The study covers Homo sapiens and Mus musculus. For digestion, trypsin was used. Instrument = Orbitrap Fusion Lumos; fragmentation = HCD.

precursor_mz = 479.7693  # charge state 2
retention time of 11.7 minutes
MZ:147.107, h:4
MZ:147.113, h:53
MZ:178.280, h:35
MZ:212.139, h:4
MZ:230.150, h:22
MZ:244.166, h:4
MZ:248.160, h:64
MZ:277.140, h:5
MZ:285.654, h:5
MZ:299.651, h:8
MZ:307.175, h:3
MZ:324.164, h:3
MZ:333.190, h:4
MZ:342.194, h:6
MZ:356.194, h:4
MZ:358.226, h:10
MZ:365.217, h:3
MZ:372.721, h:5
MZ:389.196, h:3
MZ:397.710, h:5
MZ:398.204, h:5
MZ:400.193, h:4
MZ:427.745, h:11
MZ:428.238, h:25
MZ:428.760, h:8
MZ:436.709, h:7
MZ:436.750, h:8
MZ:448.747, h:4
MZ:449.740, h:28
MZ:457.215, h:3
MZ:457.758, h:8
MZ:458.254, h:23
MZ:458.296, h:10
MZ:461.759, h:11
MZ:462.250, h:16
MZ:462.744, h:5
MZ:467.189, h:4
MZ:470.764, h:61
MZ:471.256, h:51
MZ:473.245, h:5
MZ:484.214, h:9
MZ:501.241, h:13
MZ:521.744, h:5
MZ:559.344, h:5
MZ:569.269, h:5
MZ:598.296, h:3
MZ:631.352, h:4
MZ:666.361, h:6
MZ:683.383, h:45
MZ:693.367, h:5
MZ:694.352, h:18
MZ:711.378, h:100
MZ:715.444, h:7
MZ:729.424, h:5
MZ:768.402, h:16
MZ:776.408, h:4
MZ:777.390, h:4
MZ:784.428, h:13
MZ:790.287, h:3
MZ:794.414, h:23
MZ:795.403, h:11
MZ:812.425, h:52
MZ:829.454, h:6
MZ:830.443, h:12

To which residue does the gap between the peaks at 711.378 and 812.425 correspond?
The difference is 101.047, which corresponds to threonine (T), residue mass 101.048.

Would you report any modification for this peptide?
No, nothing to report.

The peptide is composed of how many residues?
Length: 8 residues.

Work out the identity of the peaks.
{"y1 +K": 147.113, "y2 +T": 248.160, "y4 +PL": 458.296, "y5 +T": 559.344, "y6 +R": 715.444, "y6++": 358.226, "b3 +QDR": 400.193, "b4 +T": 501.241, "b5 +P": 598.296, "b5++": 299.651, "b6 +L": 711.378, "b6++": 356.194, "b7 +T": 812.425, "y2-H2O": 230.150, "b4-NH3": 484.214, "b6-H2O": 693.367, "b6-NH3": 694.352, "b7-H2O": 794.414, "b7-NH3": 795.403, "b7-H2O++": 397.710, "b7-NH3++": 398.204, "a4": 473.245, "a6": 683.383, "a7": 784.428, "p-H2O++": 470.764, "p-NH3++": 471.256}

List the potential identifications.
QDRTPLTK
Match probability: 99%
Could also be: none in contention

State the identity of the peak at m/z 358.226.
Peak m/z 358.226 -> y6++: the last 6 residues (RTPLTK), charge 2+.

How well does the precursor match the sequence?
A theoretical m/z of 479.7694 puts the error at -0.3 ppm.

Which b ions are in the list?
b3, b4, b5, b6 and b7.

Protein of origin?
AP-3 complex subunit beta-1 (AP3B1, O00203, Homo sapiens), residues 807 to 814.